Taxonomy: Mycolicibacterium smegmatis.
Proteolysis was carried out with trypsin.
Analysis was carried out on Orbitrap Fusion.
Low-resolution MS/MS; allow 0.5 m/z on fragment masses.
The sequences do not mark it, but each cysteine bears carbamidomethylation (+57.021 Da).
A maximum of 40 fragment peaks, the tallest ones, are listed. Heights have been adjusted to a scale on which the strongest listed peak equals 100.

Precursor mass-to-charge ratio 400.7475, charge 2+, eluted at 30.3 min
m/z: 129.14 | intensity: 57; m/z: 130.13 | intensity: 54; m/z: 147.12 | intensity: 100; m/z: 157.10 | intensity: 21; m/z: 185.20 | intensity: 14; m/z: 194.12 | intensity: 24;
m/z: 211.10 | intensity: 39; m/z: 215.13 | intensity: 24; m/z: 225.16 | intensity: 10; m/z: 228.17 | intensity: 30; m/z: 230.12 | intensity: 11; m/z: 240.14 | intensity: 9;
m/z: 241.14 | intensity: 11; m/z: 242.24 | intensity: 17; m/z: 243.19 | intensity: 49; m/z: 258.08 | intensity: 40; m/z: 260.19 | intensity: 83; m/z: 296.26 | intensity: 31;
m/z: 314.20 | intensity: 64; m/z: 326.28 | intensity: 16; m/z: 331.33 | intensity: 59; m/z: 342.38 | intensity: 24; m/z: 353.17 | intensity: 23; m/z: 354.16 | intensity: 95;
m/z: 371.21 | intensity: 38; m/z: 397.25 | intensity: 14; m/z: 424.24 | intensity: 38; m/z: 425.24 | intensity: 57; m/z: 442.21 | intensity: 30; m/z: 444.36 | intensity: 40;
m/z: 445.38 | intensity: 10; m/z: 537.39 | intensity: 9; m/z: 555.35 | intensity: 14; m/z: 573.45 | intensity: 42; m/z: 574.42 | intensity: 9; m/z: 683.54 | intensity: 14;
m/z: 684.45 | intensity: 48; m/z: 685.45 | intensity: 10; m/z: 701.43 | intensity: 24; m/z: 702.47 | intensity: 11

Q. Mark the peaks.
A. y(1) +K = 147.12, y(2) +I = 260.19, y(3) +A = 331.33, y(4) +L = 444.36, y(5) +E = 573.45, y(6) +Q = 701.43, b(2) +VQ = 228.17, y(1)-H2O = 129.14, y(2)-H2O = 242.24, y(5)-H2O = 555.35, y(6)-H2O 2+ = 342.38, b(2)-NH3 = 211.10, y(4) M+1 = 445.38, y(5) M+1 = 574.42, y(6) M+1 = 702.47

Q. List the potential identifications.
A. VQELAIK, 0.99

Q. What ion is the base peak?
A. m/z 147.12 is assigned as y(1), that is, the last residue (K), charge 1+.

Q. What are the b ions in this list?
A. b2.

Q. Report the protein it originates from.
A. Propionyl-CoA carboxylase beta chain (MSMEG_1813, A0QTE7), residues 128 to 134.

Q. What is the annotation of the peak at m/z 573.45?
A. The signal at m/z 573.45 is annotated y(5): the last 5 residues (ELAIK), charge 1+.